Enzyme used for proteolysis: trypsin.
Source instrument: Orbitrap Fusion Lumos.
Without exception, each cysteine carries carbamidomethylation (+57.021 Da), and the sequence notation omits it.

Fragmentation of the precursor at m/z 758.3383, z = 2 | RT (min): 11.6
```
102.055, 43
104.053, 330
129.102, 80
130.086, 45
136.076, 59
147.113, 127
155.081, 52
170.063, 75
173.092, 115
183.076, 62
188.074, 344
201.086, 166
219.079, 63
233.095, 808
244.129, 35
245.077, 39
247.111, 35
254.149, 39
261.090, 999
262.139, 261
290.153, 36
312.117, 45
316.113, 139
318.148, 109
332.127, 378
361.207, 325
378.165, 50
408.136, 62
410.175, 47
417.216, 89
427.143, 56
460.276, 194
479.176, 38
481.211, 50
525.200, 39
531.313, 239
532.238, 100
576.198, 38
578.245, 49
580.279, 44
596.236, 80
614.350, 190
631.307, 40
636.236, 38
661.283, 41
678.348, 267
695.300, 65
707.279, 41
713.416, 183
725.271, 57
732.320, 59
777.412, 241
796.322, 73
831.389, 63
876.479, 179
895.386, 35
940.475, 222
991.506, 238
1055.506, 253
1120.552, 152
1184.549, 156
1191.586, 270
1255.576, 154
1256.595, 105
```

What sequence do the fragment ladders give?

Precursor: m/z 758.3383; charge: 2+; neutral mass: 1514.662 Da.

y series, C-terminal residue first, counted from water plus a proton (19.018):
y1 147.113: +128.095 = K
y2 262.139: +115.026 = D
y3 361.207: +99.068 = V
y4 460.276: +99.069 = V
y5 531.313: +71.037 = A
y6 678.348: +147.035 = M(+15.99)
y7 777.412: +99.064 = V
y8 940.475: +163.063 = Y
y9 1055.506: +115.031 = D
y10 1184.549: +129.043 = E
y11 1255.576: +71.027 = A
From the last y ion up to MH+: 260.09 = a gap, perhaps E + M

b ladder, read from the N-terminal end, beginning with a proton (1.007):
b2 261.090: +260.083 = a gap, perhaps E + M
b3 332.127: +71.037 = A
b5 576.198: +244.071 = a gap, perhaps D + E, or M(+15.99) + P

Reading, N- to C-terminus: [gap 260.083]AEDYVM(ox)AVVDK (unresolved stretches are given as masses).

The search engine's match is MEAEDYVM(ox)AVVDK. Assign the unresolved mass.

Gap 260.083 -> ME (260.083)
Whole peptide: calculated 1514.663 Da, measured 1514.662.

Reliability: firm
Fragment matches: b2 = 261.090; a2 = 233.095; b3 = 332.127; Imm-M = 104.053; y3 = 361.207; y11-CH4SO = 1191.586; y6 = 678.348; y2 = 262.139; y9 = 1055.506; y7 = 777.412; y5 = 531.313; y9-CH4SO = 991.506; y8 = 940.475; y4 = 460.276; y6-CH4SO = 614.350; y7-CH4SO = 713.416; y8-CH4SO = 876.479; internal EA = 201.086; y10 = 1184.549; y11 = 1255.576; y10-CH4SO = 1120.552; internal AED = 316.113; y1 = 147.113; internal EA-CO = 173.092; internal VM(ox)A = 318.148; internal VM(ox)AV = 417.216; y1-H2O = 129.102; internal M(ox)A = 219.079; internal EA-H2O = 183.076; internal EDY = 408.136; Imm-Y = 136.076; internal YVM(ox)A = 481.211; internal DYV = 378.165; internal YVM(ox) = 410.175; y1-NH3 = 130.086; Imm-E = 102.055; internal ED = 245.077; internal DYVM(ox) = 525.200; b5 = 576.198; internal AEDY = 479.176; y2-H2O = 244.129; internal VM(ox) = 247.111